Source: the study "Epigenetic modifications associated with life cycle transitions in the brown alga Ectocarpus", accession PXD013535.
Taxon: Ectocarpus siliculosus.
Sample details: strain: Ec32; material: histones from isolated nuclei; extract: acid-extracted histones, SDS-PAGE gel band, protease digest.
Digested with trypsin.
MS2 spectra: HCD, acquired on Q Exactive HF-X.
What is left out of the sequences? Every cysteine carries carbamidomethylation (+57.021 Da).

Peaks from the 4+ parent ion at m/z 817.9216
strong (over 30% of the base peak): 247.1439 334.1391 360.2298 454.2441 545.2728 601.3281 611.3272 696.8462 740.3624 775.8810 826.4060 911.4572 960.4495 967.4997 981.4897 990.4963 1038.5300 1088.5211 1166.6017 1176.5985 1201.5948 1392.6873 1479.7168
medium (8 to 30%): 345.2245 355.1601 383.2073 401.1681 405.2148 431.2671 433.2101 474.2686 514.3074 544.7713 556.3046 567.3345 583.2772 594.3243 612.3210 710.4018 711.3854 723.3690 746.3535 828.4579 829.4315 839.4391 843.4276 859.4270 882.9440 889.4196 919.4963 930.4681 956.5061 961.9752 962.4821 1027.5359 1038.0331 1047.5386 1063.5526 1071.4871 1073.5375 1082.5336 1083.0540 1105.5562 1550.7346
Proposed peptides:
- FVIAYEPVWAIGTGLTASPEQAQEVHEGLR (secure, 99%)
Precursor mass error: +0.3 ppm
Explained intensity: 65%
Bonds covered: 24 of 29
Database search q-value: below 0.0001
Matched peaks: {"b(2)": 247.1439, "y(3)": 345.2245, "internal-PEQ": 355.1601, "b(3)": 360.2298, "internal-PVW": 383.2073, "b(4)": 431.2671, "internal-PVWA": 454.2441, "y(4)": 474.2686, "b(5)": 594.3243, "y(5)": 611.3272, "y(12)^2+": 696.8462, "y(6)": 710.4018, "b(6)": 723.3690, "y(13)^2+": 740.3624, "y(14)^2+": 775.8810, "y(15)^2+": 826.4060, "y(7)": 839.4391, "y(16)^2+": 882.9440, "y(17)^2+": 911.4572, "b(8)": 919.4963, "y(18)^2+": 961.9752, "y(18)^2+ iso1": 962.4821, "y(8)": 967.4997, "y(19)-18^2+": 981.4897, "y(19)^2+": 990.4963, "y(20)-18^2+": 1038.0331, "y(9)": 1038.5300, "y(21)-18^2+": 1073.5375, "y(21)^2+": 1082.5336, "b(9)": 1105.5562, "y(10)": 1166.6017, "b(10)": 1176.5985, "y(12)": 1392.6873, "y(13)": 1479.7168, "y(14)": 1550.7346}